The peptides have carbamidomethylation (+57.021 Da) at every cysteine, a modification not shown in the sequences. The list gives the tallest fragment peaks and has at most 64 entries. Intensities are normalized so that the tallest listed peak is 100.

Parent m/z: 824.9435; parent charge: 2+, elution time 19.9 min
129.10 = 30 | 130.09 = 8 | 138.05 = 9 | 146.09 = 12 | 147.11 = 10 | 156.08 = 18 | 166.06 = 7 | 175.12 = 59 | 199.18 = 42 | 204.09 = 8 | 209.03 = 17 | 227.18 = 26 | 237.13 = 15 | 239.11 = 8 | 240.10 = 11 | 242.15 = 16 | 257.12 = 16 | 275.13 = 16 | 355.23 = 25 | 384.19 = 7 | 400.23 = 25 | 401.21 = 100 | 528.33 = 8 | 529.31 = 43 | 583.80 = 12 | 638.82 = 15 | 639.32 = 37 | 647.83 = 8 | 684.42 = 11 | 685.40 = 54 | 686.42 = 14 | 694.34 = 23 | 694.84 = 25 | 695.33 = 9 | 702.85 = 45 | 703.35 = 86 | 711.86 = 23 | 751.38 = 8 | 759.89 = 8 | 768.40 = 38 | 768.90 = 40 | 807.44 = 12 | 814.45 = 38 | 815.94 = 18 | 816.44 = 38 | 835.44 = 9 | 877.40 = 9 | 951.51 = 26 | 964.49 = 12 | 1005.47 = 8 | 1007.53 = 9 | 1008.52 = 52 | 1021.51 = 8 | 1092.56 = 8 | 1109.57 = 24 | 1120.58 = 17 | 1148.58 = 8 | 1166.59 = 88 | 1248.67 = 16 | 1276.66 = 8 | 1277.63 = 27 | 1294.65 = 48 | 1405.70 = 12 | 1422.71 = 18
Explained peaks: y1 175.12, y3 401.21, y4 529.31, y6 685.40, y7 814.45, y8 951.51, y9 1008.52, y10 1109.57, y11 1166.59, y11(2+) 583.80, y12 1294.65, y12(2+) 647.83, y13 1422.71, y13(2+) 711.86, y14(2+) 768.40, b2 227.18, b3 355.23, b8 835.44, b9 964.49, b10 1021.51, b11 1120.58, b12 1248.67, y3-17 384.19, y11-18 1148.58, y12-17 1277.63, y12-18(2+) 638.82, y12-17(2+) 639.32, y13-18(2+) 702.85, y13-17(2+) 703.35, y14-17(2+) 759.89, a2 199.18, precursor-18(2+) 815.94, int(LQ) 242.15, int(QQ) 257.12, y14(2+) iso1 768.90
First choice: ILQQGTGHEGVKPQ[Deamidated]R
Posterior probability: 95%
Modifications: deamidation on Q14
Elemental formula: C70H117N23O23
Precursor mass error: +1.9 ppm
Backbone bonds with an ion: 13 of 14
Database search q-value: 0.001

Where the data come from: The specimen is from Trichuris suis. SDS-PAGE band excised, reduced, alkylated, in-gel trypsin digestion; nano-LC on Acclaim PepMap C18 (25 cm) with acetonitrile/formic acid gradient; Q Exactive HF Orbitrap, positive mode, top-10 HCD data-dependent acquisition. Proteolytic enzyme: trypsin.